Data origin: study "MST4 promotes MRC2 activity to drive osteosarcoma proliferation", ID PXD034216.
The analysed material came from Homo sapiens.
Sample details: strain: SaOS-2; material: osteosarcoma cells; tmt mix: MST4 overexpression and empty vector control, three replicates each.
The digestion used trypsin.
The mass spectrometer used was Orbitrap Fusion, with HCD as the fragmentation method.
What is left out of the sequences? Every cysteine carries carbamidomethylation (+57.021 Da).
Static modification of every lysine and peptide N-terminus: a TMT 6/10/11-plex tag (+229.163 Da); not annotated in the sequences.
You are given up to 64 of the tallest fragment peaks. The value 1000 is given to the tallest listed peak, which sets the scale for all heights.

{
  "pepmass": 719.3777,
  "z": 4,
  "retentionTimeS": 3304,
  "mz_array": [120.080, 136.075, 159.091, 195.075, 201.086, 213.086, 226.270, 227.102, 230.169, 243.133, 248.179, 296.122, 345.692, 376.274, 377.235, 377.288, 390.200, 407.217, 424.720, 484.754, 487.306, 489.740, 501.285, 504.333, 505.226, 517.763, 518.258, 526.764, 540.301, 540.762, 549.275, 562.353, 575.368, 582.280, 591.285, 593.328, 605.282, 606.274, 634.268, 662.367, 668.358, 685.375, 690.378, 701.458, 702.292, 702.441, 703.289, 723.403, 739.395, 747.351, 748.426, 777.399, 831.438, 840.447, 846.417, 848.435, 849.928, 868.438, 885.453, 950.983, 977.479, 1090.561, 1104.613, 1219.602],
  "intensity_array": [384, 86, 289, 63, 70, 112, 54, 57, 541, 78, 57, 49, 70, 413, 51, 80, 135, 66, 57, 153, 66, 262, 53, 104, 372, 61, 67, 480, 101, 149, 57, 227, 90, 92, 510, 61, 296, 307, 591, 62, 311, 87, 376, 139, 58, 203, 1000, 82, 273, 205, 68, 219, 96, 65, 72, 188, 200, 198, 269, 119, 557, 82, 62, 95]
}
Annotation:
230.169	cleaved tag
376.274	y1
159.091	immonium W
562.353	y2
747.351	b5
950.983	b13 2+
723.403	b9 2+
846.417	b6
748.426	y3
501.285	b3
Leading candidate: GDVMDVIEKPENDPEWWK
Conf.: 90%
Elemental formula: C122[13C]12H203N26[15N]3O38S; Monoisotopic mass: 2873.4878 Da; Mass error: -2.1 ppm; Explained intensity: 17%; Backbone bonds with an ion: 8 of 17; Precursor neutral mass: 2873.482 Da